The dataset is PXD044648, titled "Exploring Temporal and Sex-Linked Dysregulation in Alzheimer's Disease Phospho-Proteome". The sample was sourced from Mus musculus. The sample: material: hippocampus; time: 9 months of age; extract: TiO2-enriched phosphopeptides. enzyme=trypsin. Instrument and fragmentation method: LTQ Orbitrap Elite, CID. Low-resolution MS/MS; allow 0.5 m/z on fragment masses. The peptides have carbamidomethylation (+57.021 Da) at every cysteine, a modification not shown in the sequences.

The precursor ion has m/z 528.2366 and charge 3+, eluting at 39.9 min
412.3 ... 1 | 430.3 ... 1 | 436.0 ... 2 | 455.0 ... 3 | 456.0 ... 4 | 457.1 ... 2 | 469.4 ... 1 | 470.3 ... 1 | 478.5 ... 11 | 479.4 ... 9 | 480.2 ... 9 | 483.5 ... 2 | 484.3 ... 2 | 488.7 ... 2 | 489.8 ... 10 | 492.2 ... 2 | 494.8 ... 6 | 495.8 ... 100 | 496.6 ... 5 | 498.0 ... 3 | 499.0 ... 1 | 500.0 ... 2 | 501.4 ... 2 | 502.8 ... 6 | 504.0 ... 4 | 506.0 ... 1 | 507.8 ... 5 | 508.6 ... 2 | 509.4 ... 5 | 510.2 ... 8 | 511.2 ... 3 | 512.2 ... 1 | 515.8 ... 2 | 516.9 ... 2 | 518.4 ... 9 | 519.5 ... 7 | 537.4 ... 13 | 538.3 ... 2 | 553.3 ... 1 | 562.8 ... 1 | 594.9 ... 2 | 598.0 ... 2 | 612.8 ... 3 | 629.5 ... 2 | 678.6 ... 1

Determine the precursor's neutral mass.
The calculation (m/z − 1.00728) × 3 returns 1581.688 Da.

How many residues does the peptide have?
The peptide is 13 residues long.

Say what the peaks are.
537.4 is y9²⁺, 510.2 is b4, 495.8 is precursor-H3PO4³⁺, 511.2 is b4 isotope

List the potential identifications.
RAS[Phospho]DCGPAPYRPR [almost certain]

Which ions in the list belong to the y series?
y9.

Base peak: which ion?
It is precursor-H3PO4³⁺ at m/z 495.8: the whole peptide after loss of phosphoric acid.

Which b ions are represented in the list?
b4.